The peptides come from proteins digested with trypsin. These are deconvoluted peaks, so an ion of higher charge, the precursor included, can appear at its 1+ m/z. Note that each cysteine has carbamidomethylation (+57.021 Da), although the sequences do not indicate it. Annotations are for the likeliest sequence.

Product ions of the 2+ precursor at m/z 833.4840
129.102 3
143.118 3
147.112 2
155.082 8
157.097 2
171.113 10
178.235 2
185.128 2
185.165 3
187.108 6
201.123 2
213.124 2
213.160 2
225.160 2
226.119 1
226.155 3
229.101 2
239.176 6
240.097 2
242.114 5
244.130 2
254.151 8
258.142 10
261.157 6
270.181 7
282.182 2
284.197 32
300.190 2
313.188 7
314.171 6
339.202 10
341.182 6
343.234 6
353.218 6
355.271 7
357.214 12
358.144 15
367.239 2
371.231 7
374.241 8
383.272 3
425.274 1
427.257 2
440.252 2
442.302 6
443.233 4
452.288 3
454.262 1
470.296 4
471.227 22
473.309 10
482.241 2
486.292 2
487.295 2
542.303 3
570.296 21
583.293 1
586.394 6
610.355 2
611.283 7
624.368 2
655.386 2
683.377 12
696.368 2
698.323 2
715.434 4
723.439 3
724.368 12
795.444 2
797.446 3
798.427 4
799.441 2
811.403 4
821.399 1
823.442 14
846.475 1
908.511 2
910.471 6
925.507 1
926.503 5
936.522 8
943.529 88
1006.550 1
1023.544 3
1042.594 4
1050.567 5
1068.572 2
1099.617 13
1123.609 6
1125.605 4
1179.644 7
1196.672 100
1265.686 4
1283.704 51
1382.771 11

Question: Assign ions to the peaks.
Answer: {"y11": 1196.672, "y8": 943.529, "y12": 1283.704, "b3": 284.197, "int PMEI": 471.227, "int PMEIV": 570.296, "int PME": 358.144, "y10": 1099.617, "y3-NH3": 357.214, "y13-NH3++": 683.377, "y13": 1382.771, "y4": 473.309, "b2": 171.113, "int PGV": 254.151, "y3": 374.241, "int PG": 155.082, "int PGVPME": 611.283, "y11-NH3": 1179.644, "int GIV": 270.181, "int VS": 187.108, "int VSPG": 341.182, "y2": 261.157, "y5": 586.394, "a5": 442.302, "y8-NH3": 926.503, "int SPG": 242.114, "b5": 470.296, "y9": 1042.594, "y6": 715.434, "y12-H2O": 1265.686, "int IV-CO": 185.165, "a2": 143.118, "b8": 723.439, "b5-H2O": 452.288, "y1-H2O": 129.102, "int IVS": 300.190, "int IVS-H2O": 282.182, "int IV": 213.160, "int PGVPM": 482.241, "int PM": 229.101, "b7": 624.368, "y1": 147.112, "int GV": 157.097, "y2-NH3": 244.130, "y7": 846.475}

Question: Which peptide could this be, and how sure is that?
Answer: IGIVSPGVPMEIVLNK [99%]

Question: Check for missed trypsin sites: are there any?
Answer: The peptide contains none.

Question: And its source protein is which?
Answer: Hypoxia up-regulated protein 1 (LOC113508064, A0A7E5X2D5, Trichoplusia ni), residues 41 to 56.